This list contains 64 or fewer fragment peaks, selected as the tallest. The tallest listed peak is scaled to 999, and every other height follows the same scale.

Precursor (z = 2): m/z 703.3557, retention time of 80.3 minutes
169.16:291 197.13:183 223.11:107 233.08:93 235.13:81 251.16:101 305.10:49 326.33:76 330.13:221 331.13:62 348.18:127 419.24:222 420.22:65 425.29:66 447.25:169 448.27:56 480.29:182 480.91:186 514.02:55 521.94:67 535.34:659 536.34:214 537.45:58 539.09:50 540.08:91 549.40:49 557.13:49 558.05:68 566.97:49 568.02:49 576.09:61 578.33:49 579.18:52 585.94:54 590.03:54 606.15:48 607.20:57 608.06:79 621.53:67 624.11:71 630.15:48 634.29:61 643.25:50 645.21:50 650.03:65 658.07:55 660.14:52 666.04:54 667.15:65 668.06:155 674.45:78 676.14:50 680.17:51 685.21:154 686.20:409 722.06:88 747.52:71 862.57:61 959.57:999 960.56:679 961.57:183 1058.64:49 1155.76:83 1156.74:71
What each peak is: 535.34 y5+, 747.52 y7+ +LV, 862.57 y8+ +D, 959.57 y9+ +P, 480.29 y9++, 1058.64 y10+ +V, 1155.76 y11+ +P, 578.33 y11++, 251.16 b2+ +M(+31.99)S, 348.18 b3+ +P, 447.25 b4+ +V, 233.08 b2-H2O+, 330.13 b3-H2O+, 223.11 a2+, 419.24 a4+, 448.27 b4+ 13C, 536.34 y5+ 13C, 960.56 y9+ 13C, 1156.74 y11+ 13C
Best candidate: M(+31.99)SPVPDLVPGSFK
Chance of being right: 0.90
Mods: dioxidation on M1
Chemical formula: C63H100N14O20S
Calculated mass: 1404.6959 Da
Precursor neutral mass: 1404.697 Da
Residues whose order the peaks leave open: M1-S2, L7-V8, P9-K13

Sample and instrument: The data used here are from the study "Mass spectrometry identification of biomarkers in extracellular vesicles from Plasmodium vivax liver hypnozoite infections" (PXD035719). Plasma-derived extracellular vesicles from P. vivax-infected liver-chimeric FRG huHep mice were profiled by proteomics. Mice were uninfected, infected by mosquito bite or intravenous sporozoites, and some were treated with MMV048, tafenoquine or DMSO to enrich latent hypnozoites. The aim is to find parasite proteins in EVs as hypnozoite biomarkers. The sample: material: plasma extracellular vesicles. Cleavage enzyme: trypsin. Tandem mass spectra were obtained on Orbitrap Fusion Lumos by means of HCD fragmentation. Fragments were measured at unit resolution, so match them within 0.5 m/z.